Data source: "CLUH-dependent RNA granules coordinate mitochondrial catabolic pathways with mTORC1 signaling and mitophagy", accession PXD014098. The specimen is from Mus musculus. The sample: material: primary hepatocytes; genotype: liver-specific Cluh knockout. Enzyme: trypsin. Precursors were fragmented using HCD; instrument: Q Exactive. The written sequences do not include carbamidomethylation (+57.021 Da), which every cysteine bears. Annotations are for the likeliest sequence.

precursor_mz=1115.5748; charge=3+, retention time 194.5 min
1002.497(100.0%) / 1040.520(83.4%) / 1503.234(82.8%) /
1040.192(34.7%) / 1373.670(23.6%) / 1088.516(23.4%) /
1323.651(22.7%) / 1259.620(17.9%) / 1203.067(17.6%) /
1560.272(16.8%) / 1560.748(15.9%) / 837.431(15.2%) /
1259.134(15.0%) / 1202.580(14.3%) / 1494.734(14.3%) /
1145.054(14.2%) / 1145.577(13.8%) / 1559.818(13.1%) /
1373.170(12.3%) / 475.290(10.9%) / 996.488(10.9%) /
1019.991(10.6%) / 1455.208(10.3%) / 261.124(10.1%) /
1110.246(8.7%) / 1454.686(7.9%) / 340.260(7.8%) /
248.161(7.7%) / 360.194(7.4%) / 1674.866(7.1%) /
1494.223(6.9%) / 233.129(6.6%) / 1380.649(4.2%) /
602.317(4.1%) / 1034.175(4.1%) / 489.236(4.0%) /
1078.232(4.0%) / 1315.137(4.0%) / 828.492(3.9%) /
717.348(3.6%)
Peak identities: 248.16 is y2 +TK; 475.29 is y4 +QV; 1560.75 is y14; 837.43 is y15++ +L; 1019.99 is y18++ +SYD; 1088.52 is y19++ +H; 1145.05 is y20++ +L; 1202.58 is y21++ +D; 1259.13 is y22++ +L; 1323.65 is y23++ +E; 1373.17 is y24++ +V; 1454.69 is y25++ +Y; 1503.23 is y26++ +P; 1002.50 is y26+++; 1040.19 is y27+++ +L; 340.26 is b3 +LIL; 828.49 is b7; 1315.14 is y23-NH3++; 1494.22 is y26-H2O++; 1494.73 is y26-NH3++; 233.13 is int. PY-CO; 261.12 is int. PY; 360.19 is int. PYV; 489.24 is int. PYVE; 602.32 is int. PYVEL; 717.35 is int. PYVELD; 1040.52 is y27+++ 13C; 1373.67 is y24++ 13C
Likeliest peptide: LILPYVELDLHSYDLGIENRDATNDQVTK (probable, 90%)
Molecular formula: C148H234N38O50 | Calculated monoisotopic mass: 3343.6936 Da | Error: +2.7 ppm | Share of listed intensity explained: 82% | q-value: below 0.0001 | From protein: Isocitrate dehydrogenase [NADP] cytoplasmic (Idh1, O88844) | Residues: 30-58 | Neutral mass: 3343.703 Da